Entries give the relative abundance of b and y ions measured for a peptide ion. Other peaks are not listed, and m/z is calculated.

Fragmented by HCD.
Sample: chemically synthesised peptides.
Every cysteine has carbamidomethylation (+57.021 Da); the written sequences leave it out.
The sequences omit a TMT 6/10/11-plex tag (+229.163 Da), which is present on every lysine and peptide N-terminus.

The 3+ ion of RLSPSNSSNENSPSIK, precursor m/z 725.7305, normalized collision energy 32
293.697;20 <b3^2>
337.226;280 <y4^2>
376.276;370 <y1>
380.742;50 <y5^2>
385.740;20 <b5^2>
386.271;40 <b1>
442.761;50 <b6^2>
486.277;70 <b7^2>
489.360;170 <y2>
529.793;100 <b8^2>
576.392;310 <y3>
586.387;60 <b3>
586.815;260 <b9^2>
646.338;20 <y10^2>
651.336;450 <b10^2>
673.445;999 <y4>
708.357;599 <b11^2>
751.873;480 <b12^2>
760.477;270 <y5>
800.400;20 <b13^2>
843.916;50 <b14^2>
874.520;200 <y6>
884.515;60 <b6>
1003.562;60 <y7>
1058.579;40 <b8>
1117.605;30 <y8>
1172.622;50 <b9>
1301.665;70 <b10>
1415.708;40 <b11>
1502.740;60 <b12>

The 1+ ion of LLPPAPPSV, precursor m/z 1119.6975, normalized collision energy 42
205.118;60 <y2>
302.171;350 <y3>
343.254;999 <b1>
399.224;709 <y4>
456.338;420 <b2>
470.261;10 <y5>
553.391;50 <b3>
664.366;70 <y7>

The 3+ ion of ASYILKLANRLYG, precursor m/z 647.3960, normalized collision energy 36
239.103;250 <y2>
301.207;220 <b1>
388.239;230 <b2>
551.303;320 <b3>
567.868;999 <b6^2>
582.359;80 <y8^2>
624.410;519 <b7^2>
638.901;220 <y9^2>
659.929;500 <b8^2>
664.387;290 <b4>
693.368;190 <y6>
695.443;180 <y10^2>
716.950;380 <b9^2>
776.974;200 <y11^2>
777.471;370 <b5>
806.452;210 <y7>
820.490;470 <y12^2>
1163.710;80 <y8>

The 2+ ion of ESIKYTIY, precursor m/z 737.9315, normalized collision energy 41
182.081;50 <y1>
359.213;659 <b1>
446.245;999 <b2>
458.797;539 <b4^2>
540.329;589 <b5^2>
559.329;589 <b3>
590.853;559 <b6^2>
647.395;120 <b7^2>
916.534;210 <y5>
1029.618;50 <y6>
1116.650;120 <y7>

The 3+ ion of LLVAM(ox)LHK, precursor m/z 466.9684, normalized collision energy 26
257.171;999 <y2^2>
313.713;285 <y3^2>
376.276;856 <y1>
512.315;285 <b7^2>
513.335;999 <y2>
555.407;285 <b3>
626.444;856 <b4>
773.479;428 <b5>
886.563;285 <b6>

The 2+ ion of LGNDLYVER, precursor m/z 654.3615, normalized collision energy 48
175.119;789 <y1>
304.162;130 <y2>
343.254;150 <b1>
400.276;80 <b2>
403.230;70 <y3>
514.319;130 <b3>
566.293;50 <y4>
629.346;999 <b4>
679.377;250 <y5>
742.430;180 <b5>
794.404;20 <y6>
905.493;50 <b6>
965.469;30 <y8>

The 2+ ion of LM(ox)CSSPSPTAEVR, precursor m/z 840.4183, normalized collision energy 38
175.119;569 <y1>
274.187;999 <y2>
343.254;629 <b1>
403.230;40 <y3>
474.267;70 <y4>
490.290;70 <b2>
575.315;20 <y5>
650.320;40 <b3>
672.367;140 <y6>
737.352;50 <b4>
759.400;40 <y7>
824.384;140 <b5>
856.452;310 <y8>
943.484;140 <y9>
1008.469;90 <b7>
1030.516;190 <y10>
1190.547;130 <y11>
1337.582;10 <y12>
1406.649;20 <b11>

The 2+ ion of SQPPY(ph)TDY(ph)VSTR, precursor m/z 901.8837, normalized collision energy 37
175.119;290 <y1>
276.167;70 <y2>
317.202;430 <b1>
363.199;160 <y3>
445.261;999 <b2>
462.267;50 <y4>
631.231;60 <y9^2>
679.757;70 <y10^2>
705.297;290 <y5>
921.371;40 <y7>
1098.471;80 <b7>
1341.500;60 <b8>
1358.507;200 <y10>

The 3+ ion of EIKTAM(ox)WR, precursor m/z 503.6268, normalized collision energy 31
175.119;666 <y1>
359.213;166 <b1>
361.198;125 <y2>
415.281;208 <b3^2>
465.805;291 <b4^2>
472.297;83 <b2>
501.323;791 <b5^2>
519.292;83 <y6^2>
574.841;999 <b6^2>
575.834;333 <y7^2>
667.881;458 <b7^2>